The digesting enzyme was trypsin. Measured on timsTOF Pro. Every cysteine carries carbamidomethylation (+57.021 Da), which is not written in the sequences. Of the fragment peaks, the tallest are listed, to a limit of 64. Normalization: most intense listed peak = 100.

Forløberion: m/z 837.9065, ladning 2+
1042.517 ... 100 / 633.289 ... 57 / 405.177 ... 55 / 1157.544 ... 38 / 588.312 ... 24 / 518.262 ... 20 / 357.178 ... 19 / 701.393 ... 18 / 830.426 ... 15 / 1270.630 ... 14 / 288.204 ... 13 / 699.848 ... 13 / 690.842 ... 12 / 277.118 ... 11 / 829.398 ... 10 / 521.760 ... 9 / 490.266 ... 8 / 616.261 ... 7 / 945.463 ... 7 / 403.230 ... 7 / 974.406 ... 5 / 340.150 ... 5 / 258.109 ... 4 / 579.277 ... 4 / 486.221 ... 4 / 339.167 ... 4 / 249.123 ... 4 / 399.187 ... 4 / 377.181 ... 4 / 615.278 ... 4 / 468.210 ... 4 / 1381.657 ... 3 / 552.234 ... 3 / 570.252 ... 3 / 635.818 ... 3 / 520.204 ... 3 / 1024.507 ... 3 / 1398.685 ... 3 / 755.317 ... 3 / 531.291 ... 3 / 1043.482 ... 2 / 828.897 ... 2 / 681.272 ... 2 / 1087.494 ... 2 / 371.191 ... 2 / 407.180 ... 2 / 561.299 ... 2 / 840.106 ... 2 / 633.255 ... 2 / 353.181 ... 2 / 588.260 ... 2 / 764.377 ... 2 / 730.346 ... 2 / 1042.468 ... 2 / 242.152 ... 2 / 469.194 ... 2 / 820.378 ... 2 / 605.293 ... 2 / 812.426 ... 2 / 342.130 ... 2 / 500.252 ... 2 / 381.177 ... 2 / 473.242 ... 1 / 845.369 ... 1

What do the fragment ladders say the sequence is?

The precursor at m/z 837.9065 with charge 2+ has a neutral mass of 1673.798 Da.

y series, read from the C-terminus, starting from water plus a proton (19.018):
y2 288.204: +269.186 = maybe L/I + R; order not shown
y3 403.230: +115.026 = D
y4 531.291: +128.061 = Q
y5 588.312: +57.021 = G
y6 701.393: +113.081 = L/I
y8 945.463: +244.070 = maybe D + E, or M(+15.99) + P; order not shown
y9 1042.517: +97.054 = P
y10 1157.544: +115.027 = D
y11 1270.630: +113.086 = L/I
y12 1398.685: +128.055 = Q
Delta (MH+ - last y): 276.12 = maybe E + F; order not shown

b series | from N-terminus | start H+ (1.007):
b2 277.118: +276.111 = maybe E + F; order not shown
b3 405.177: +128.059 = Q
b4 518.262: +113.085 = L/I
b5 633.289: +115.027 = D
b6 730.346: +97.057 = P
b7 845.369: +115.023 = D
b8 974.406: +129.037 = E
b9 1087.494: +113.088 = L/I

These steps get as far as [gap 276.111]QLDPDELGQD[gap 269.186], leaving the gaps open. L stands for leucine or isoleucine, which have the same mass.

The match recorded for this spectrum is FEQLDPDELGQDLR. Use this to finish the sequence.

276.111: FE, 276.111 by calculation
269.186: LR, 269.185 by calculation
Calculated mass 1673.790 Da; observed 1673.798 Da.

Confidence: very high, 99%
Fragment assignments: 242.152 (internal QL), 249.123 (a2), 258.109 (internal EQ), 277.118 (b2), 288.204 (y2), 342.130 (internal PDE), 353.181 (internal EQL-H2O), 357.178 (internal QLD), 371.191 (internal EQL), 377.181 (a3), 403.230 (y3), 405.177 (b3), 473.242 (y8^2+), 486.221 (internal EQLD), 490.266 (a4), 500.252 (b4-H2O), 518.262 (b4), 521.760 (y9^2+), 531.291 (y4), 579.277 (y10^2+), 588.312 (y5), 605.293 (a5), 615.278 (b5-H2O), 616.261 (b5-NH3), 633.289 (b5), 635.818 (y11^2+), 690.842 (y12-H2O^2+), 699.848 (y12^2+), 701.393 (y6), 730.346 (b6), 764.377 (y13^2+), 812.426 (y7-H2O), 828.897 (parent-H2O^2+), 829.398 (parent-NH3^2+), 845.369 (b7), 945.463 (y8), 974.406 (b8), 1024.507 (y9-H2O), 1042.517 (y9), 1087.494 (b9), 1157.544 (y10), 1270.630 (y11), 1381.657 (y12-NH3), 1398.685 (y12)